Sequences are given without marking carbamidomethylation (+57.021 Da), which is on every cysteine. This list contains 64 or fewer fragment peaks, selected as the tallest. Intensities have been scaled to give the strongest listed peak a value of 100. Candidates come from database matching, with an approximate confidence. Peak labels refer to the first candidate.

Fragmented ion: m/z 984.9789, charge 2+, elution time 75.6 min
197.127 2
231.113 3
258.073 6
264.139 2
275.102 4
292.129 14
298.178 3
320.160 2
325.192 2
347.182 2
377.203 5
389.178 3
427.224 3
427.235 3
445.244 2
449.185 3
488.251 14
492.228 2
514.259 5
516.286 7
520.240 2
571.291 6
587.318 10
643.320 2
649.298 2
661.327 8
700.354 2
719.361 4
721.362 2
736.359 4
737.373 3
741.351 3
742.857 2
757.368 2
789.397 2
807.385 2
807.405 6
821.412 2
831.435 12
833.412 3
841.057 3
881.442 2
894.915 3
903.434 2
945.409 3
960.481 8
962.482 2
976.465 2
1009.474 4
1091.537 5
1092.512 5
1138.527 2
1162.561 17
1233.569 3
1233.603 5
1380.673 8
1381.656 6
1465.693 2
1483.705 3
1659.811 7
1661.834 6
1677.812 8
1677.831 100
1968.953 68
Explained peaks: 197.13 [internal-PV] | 264.14 [a2] | 275.10 [b2-NH3] | 292.13 [b2] | 298.18 [internal-PVT] | 320.16 [internal-TFA] | 377.20 [y3] | 389.18 [b3] | 445.24 [internal-PVTF] | 488.25 [b4] | 514.26 [y4] | 516.29 [internal-PVTFA] | 571.29 [b5-H2O] | 587.32 [internal-PVTFAA] | 643.32 [y5-H2O] | 661.33 [y5] | 736.36 [b6] | 741.35 [y13(2+)] | 789.40 [b7-H2O] | 807.41 [b7] | 831.44 [y7] | 903.43 [y16(2+)] | 960.48 [y8] | 976.47 [p-NH3(2+)] | 1009.47 [b9] | 1091.54 [y9] | 1138.53 [b10] | 1162.56 [y10] | 1233.60 [y11] | 1380.67 [y12] | 1659.81 [y15-H2O] | 1677.83 [y15] | 1968.95 [p]
ID: YQPVTFAAMEGIFHTEK 99%
Elemental formula: C91H133N21O26S
Monoisotopic mass: 1967.9451 Da
Intensity explained: 78%
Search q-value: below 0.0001
Residues the ladder does not order: G11-I12, T15-K17

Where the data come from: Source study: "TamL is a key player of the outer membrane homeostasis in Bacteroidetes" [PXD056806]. This sample is of Flavobacterium johnsoniae origin. Recorded for this sample: medium: CYE medium. For digestion, trypsin was used. MS/MS acquired on timsTOF Pro.